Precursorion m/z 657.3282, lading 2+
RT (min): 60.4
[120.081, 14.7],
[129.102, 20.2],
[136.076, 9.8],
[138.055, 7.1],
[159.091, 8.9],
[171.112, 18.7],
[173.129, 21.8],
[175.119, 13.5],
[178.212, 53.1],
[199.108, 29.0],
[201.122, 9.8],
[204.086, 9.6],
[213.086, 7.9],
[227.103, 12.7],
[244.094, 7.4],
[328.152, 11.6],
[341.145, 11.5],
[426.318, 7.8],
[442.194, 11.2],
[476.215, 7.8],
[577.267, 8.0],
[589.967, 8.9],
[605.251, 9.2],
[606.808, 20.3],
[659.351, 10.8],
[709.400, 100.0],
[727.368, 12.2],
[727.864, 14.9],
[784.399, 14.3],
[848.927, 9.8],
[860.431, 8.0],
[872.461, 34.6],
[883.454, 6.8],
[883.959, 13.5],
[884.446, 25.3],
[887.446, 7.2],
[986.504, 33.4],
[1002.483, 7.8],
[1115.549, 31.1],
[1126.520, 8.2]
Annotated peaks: y7 at 709.400, y8 at 872.461, y9 at 986.504, y10 at 1115.549, b2 at 199.108, y11^2 at 606.808, a2 at 171.112, y1 at 175.119, PE internal at 227.103, b3 at 328.152, PEN internal at 341.145, b4 at 442.194, imm Y at 136.076, b5 at 605.251, a5 at 577.267, EN internal at 244.094
Assignment: TPENYPN[Ammonia-loss]GGLIR
ID confidence: leaning
Measured neutral mass: 1312.642 Da

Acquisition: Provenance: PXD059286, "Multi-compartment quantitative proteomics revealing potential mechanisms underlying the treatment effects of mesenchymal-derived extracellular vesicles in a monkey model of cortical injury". Sample origin: Macaca mulatta. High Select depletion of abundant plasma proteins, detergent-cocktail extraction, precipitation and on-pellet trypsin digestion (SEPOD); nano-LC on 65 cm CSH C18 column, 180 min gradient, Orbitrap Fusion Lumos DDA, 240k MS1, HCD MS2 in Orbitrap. The peptides come from proteins digested with trypsin. The instrument in this experiment was Orbitrap Fusion Lumos; ions were fragmented by HCD.